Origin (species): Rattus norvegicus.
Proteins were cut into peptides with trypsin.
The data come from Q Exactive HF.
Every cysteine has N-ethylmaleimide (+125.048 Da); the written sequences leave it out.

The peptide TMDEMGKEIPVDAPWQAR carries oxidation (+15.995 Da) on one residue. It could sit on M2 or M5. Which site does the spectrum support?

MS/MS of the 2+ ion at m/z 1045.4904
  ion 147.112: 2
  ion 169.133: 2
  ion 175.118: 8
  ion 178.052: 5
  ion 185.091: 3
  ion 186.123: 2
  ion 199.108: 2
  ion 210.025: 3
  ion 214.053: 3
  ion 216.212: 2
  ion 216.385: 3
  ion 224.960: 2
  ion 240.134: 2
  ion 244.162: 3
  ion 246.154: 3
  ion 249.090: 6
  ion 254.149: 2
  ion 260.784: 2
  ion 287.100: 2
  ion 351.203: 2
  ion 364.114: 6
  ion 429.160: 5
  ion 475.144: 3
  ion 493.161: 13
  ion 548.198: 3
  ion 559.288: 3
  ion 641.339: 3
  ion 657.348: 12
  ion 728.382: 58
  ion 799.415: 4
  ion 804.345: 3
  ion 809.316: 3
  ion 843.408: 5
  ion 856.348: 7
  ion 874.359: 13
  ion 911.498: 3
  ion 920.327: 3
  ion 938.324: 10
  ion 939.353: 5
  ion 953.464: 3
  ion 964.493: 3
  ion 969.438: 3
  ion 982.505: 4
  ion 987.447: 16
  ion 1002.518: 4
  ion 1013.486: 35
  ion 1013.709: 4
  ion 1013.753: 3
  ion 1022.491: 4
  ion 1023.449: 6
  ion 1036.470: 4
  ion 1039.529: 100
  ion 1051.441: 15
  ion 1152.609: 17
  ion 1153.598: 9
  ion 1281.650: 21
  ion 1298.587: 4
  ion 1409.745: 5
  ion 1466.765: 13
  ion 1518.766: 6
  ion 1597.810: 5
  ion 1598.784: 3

Answer: M2 (TM(+15.99)DEMGKEIPVDAPWQAR). b2 at 249.090, b3 at 364.114 and b4 at 493.161 will fit M2 but will not fit M5.

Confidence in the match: firm
Labelled peaks: y1 at 175.12, b2-64 at 185.09, internal GK at 186.12, y2 at 246.15, b2 at 249.09, b3 at 364.11, b4-64 at 429.16, b4-18 at 475.14, b4 at 493.16, y11^2 at 641.34, y5 at 657.35, y6 at 728.38, y14^2 at 799.42, b7 at 809.32, y7 at 843.41, b8-64 at 874.36, b9-64 at 987.45, precursor-64^2 at 1013.49, y9-17 at 1022.49, a9 at 1023.45, precursor-18^2 at 1036.47, y9 at 1039.53, b9 at 1051.44, y10 at 1152.61, y11 at 1281.65, b12-64 at 1298.59, y12 at 1409.75, y13 at 1466.77, y14 at 1597.81